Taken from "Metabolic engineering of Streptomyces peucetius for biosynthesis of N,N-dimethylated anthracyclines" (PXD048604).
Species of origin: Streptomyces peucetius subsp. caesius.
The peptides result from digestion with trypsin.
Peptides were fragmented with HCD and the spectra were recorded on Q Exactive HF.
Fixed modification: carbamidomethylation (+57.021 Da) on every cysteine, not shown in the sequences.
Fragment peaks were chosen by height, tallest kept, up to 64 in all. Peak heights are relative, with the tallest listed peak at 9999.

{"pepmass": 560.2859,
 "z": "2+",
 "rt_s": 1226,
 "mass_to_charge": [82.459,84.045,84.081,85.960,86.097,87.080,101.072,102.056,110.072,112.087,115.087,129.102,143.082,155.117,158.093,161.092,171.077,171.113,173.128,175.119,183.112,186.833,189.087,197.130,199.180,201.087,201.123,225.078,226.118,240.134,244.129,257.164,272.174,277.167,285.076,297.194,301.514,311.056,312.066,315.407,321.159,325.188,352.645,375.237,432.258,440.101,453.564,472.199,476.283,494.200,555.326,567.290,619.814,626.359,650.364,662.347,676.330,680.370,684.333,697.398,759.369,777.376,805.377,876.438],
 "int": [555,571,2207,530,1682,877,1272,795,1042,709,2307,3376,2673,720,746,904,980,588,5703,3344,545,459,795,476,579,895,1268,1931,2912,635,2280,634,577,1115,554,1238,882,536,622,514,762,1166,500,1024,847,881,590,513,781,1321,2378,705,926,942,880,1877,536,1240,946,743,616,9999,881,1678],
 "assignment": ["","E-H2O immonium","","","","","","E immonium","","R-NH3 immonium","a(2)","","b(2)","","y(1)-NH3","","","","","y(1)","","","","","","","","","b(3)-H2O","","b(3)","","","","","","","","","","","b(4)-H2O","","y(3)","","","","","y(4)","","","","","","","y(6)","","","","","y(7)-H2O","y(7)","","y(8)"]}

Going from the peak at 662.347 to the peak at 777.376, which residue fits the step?
gap=115.029; residue=aspartate (D); residue mass=115.027

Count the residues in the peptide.
Length: 11 residues.

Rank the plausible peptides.
AATVDGETVTR
Confidence: very high
Alternative assignments: none found

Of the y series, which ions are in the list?
y1, y3, y4, y6, y7 and y8.

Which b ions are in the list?
b2 and b3.